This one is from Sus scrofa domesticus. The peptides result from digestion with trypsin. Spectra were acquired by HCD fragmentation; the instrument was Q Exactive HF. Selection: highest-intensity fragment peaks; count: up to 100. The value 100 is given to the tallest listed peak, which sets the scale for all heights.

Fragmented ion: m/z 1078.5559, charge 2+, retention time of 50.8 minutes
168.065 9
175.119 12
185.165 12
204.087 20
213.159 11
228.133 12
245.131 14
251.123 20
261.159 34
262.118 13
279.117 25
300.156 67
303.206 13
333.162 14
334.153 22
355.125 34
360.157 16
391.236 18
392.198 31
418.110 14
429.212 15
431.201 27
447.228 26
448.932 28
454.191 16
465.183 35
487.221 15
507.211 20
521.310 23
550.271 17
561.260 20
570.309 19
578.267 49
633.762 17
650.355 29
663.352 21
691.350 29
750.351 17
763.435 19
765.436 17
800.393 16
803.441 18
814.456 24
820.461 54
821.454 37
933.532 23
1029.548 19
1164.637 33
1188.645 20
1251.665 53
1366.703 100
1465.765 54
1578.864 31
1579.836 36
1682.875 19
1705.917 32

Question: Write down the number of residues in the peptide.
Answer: 20 residues in total.

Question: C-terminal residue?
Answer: Lysine (K)

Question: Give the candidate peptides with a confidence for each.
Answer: ADIMFLVDSSGSIGLENFIK
Confidence in the match: 99%
Alternative assignments: none close

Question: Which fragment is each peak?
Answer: y4 521.310 | y5 650.355 | y6 763.435 | y7 820.461 | y8 933.532 | y11 1164.637 | y12 1251.665 | y13 1366.703 | y14 1465.765 | y15 1578.864 | b3 300.156 | b4 431.201 | b5 578.267 | b6 691.350 | y7-NH3 803.441 | a5 550.271 | int. LV-CO 185.165 | int. LV 213.159 | int. IM 245.131 | int. MF-CO 251.123 | int. FL 261.159 | int. NF 262.118 | int. MF 279.117